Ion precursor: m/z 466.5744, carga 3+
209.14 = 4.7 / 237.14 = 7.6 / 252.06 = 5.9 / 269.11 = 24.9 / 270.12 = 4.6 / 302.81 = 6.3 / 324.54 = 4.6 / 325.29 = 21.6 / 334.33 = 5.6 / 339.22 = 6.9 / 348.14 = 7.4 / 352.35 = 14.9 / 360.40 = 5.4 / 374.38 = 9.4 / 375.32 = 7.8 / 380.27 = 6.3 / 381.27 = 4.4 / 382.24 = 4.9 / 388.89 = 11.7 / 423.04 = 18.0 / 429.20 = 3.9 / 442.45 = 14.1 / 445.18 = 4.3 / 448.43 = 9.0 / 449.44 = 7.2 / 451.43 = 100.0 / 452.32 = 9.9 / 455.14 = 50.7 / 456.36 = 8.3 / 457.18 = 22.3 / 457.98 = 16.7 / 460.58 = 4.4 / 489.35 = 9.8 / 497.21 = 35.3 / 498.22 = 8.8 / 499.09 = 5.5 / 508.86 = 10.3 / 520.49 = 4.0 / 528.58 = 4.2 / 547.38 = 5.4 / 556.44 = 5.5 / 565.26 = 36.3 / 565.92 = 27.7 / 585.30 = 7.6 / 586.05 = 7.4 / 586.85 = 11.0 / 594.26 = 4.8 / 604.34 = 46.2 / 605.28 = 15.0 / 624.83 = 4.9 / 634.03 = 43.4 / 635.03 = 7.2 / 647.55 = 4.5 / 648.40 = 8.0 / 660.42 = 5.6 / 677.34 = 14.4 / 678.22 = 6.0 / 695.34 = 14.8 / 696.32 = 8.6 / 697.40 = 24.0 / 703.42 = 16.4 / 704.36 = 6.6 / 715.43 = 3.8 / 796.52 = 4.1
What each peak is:
y(3) +VKK: 374.38
y(4) +D: 489.35
y(5) +D: 604.34
y(6) +V: 703.42
y(6) 2+: 352.35
y(8) 2+ +PT: 451.43
y(9) 2+ +D: 508.86
y(10) 2+ +L: 565.26
y(11) 2+ +H: 634.03
y(11) 3+: 423.04
b(2) +MH: 269.11
b(3) +L: 382.24
b(4) +D: 497.21
b(5) +P: 594.26
b(6) +T: 695.34
b(6) 2+: 348.14
b(8) 2+ +VD: 455.14
y(8)-H2O 2+: 442.45
b(6)-H2O: 677.34
b(7)-H2O 2+: 388.89
b(4) 13C: 498.22
y(5) 13C: 605.28
b(6)-H2O 13C: 678.22
b(6) 13C: 696.32
y(6) 13C: 704.36
Candidate: MHLDPTVDDVKK, almost certain
Modifications: none
Molecular formula: C60H100N16O20S
Monoisotopic mass: 1396.7021 Da
Mass error: -0.5 ppm
Share of listed intensity explained: 63%
Bonds covered: 9 of 11
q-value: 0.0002
From protein: Raptor N-terminal CASPase-like domain-containing protein (CHLRE_08g371957v5, A0A2K3DHD1)
Residues: 149-160
Taxon: Chlamydomonas reinhardtii

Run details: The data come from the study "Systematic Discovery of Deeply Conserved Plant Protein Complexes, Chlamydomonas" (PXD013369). The sample originates from Chlamydomonas reinhardtii. Experimental condition: run type: fraction series; strain: UTEX 2337 (cell wall-less); material: whole cells; extract: nuclear extract (CelLytic PN kit); method: size exclusion fractionation (BioSep-SEC-s4000), Orbitrap Fusion; fraction: 27. Proteolytic enzyme: trypsin. Fragments were measured at unit resolution, so match them within 0.5 m/z.